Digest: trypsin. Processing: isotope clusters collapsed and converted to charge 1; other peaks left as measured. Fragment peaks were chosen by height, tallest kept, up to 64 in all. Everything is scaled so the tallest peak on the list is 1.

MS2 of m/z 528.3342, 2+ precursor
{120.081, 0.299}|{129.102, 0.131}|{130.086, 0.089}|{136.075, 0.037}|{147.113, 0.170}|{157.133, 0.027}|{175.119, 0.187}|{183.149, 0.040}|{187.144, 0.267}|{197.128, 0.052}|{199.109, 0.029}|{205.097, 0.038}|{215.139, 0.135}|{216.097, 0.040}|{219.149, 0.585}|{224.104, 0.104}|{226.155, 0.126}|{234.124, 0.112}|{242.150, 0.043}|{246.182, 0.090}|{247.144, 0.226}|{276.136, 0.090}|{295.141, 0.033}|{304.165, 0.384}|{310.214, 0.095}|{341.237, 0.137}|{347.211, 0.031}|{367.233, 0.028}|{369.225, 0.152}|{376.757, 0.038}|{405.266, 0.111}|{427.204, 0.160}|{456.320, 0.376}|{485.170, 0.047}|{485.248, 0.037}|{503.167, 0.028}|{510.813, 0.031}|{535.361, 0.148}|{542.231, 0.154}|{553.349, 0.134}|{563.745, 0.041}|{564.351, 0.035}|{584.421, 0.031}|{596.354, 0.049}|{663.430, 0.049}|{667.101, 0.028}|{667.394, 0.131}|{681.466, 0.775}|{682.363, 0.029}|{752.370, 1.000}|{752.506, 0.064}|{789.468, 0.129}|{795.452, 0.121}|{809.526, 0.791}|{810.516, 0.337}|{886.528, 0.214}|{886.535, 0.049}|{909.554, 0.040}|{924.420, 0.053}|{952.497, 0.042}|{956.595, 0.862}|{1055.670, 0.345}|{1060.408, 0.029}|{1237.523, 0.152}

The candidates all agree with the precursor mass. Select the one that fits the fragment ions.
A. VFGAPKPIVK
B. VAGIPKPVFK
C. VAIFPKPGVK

VFGAPKPIVK, listed as A. The b and y ions that match come to 14 for A, 4 for B and 4 for C.

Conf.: 99%
Fragment matches: 147.113 = y(1) | 246.182 = y(2) | 456.320 = y(4) | 584.421 = y(5) | 681.466 = y(6) | 341.237 = y(6)^2 | 752.506 = y(7) | 376.757 = y(7)^2 | 809.526 = y(8) | 405.266 = y(8)^2 | 956.595 = y(9) | 247.144 = b(2) | 304.165 = b(3) | 909.554 = b(9) | 129.102 = y(1)-H2O | 130.086 = y(1)-NH3 | 219.149 = a(2) | 1055.670 = precursor | 205.097 = int FG | 226.155 = int PK | 276.136 = int FGA | 310.214 = int PIV | 535.361 = int PKPIV | 120.081 = immonium F